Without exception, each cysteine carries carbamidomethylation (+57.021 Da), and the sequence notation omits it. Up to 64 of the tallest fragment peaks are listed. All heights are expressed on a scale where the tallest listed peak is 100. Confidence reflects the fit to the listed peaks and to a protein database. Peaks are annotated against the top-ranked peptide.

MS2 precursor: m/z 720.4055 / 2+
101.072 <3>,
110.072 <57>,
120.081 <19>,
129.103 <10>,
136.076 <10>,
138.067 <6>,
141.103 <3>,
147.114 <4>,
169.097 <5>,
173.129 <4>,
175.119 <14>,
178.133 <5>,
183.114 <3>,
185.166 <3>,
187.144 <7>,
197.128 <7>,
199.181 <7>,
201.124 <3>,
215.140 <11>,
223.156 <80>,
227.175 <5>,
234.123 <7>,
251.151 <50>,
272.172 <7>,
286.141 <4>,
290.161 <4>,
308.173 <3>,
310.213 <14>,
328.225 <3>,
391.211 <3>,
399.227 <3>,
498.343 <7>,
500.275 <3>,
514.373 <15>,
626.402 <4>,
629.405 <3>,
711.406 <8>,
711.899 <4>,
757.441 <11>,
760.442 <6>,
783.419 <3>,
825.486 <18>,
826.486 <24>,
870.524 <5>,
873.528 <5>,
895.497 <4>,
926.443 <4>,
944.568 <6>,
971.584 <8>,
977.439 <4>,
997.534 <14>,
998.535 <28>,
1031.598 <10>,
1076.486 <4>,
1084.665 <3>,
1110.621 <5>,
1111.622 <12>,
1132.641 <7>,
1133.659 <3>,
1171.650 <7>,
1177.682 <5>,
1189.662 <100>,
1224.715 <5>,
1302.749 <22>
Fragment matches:
110.072  imm(H)
175.119  y1
199.181  LL-CO internal
223.156  a2
227.175  LL internal
251.151  b2
290.161  b3-H2O
308.173  b3
391.211  b4-H2O
514.373  y4
629.405  y5
711.406  parent-H2O++
711.899  parent-NH3++
760.442  y6
873.528  y7
926.443  b9
944.568  y8
1031.598  y9
1132.641  y10
1171.650  y11-H2O
1189.662  y11
1302.749  y12
Matches:
  HIGTSALMDLLLR	50%
  HIGTSAIMDLLLR	50%
Mass alone cannot separate the I and L versions.

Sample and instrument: Species sampled: Homo sapiens. Sample conditions: material: anti-Flag immunoprecipitate from whole-cell lysate; extract: Flag affinity pull-down, SDS-PAGE gel bands. Proteins were digested with trypsin. Instrument: Q Exactive HF (fragmentation by HCD).